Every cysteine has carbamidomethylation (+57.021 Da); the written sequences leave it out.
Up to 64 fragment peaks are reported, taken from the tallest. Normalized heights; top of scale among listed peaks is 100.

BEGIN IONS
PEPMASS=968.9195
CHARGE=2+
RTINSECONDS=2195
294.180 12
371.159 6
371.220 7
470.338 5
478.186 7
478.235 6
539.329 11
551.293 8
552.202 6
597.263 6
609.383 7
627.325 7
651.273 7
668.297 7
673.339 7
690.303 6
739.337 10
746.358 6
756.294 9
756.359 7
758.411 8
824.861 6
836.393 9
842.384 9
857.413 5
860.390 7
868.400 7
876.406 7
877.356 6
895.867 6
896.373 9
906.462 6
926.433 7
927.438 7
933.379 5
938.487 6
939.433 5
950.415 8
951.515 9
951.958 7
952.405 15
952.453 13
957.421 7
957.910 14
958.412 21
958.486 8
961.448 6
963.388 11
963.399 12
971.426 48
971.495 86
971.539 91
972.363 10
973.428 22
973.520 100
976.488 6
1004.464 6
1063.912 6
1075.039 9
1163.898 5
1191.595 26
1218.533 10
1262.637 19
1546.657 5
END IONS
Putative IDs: {"STTTTYYDHSNDAWFK": "90%"}
Molecular formula: C87H117N21O30 | Calculated monoisotopic mass: 1935.8275 Da | Precursor mass error: -1.6 ppm | Share of listed intensity explained: 6% | Backbone bonds with an ion: 5 of 15 | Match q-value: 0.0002 | Observed mass: 1935.824 Da | Residues the ladder does not order: S1-T4, T5-D8, H9-D12, A13-W14
Fragment matches:
294.180	y2
551.293	y4
895.867	b15++
896.373	b15++ M+1
933.379	b8
1004.464	y8
1546.657	y12

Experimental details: The sample material stems from Arabidopsis thaliana. The protein sample was treated with trypsin for digestion. Spectra were acquired on maXis.